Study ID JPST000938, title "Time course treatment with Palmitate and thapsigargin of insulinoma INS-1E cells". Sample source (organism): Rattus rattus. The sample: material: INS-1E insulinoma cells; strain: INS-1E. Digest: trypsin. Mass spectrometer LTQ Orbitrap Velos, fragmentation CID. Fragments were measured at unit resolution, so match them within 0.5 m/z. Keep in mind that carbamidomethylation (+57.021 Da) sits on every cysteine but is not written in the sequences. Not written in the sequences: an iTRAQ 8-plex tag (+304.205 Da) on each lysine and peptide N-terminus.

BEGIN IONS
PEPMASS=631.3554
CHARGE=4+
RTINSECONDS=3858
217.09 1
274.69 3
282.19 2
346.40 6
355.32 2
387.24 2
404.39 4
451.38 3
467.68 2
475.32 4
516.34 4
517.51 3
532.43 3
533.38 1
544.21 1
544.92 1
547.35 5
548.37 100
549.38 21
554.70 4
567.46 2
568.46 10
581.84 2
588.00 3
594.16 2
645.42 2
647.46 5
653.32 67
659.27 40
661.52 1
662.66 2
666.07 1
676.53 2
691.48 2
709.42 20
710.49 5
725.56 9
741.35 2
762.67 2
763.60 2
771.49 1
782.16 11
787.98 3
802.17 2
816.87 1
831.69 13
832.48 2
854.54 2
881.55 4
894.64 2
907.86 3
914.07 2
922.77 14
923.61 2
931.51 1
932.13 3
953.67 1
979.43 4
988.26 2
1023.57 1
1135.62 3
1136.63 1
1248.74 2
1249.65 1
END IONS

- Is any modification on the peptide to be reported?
  Yes, the peptide carries oxidation on M4.

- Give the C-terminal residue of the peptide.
  Lysine (K)

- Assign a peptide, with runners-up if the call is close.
  1. VASM(ox)PQEEQELVVTIPK (0.99)

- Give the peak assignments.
  548.37 [y2], 549.38 [y2 13C], 709.42 [b4], 922.77 [b14-18^2+], 831.69 [b12^2+], 782.16 [b11^2+], 725.56 [b10^2+], 710.49 [b4 13C], 404.39 [b1], 475.32 [b2], 907.86 [y13^2+], 274.69 [y2^2+], 588.00 [b8-18^2+], 451.38 [y1], 762.67 [y4]

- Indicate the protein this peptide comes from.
  Bromodomain-containing protein 2 (Brd2, Q6MGA9, Rattus norvegicus), residues 176 to 192.

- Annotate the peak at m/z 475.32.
  m/z 475.32 is assigned as b2, that is, the first 2 residues (VA), charge 1+.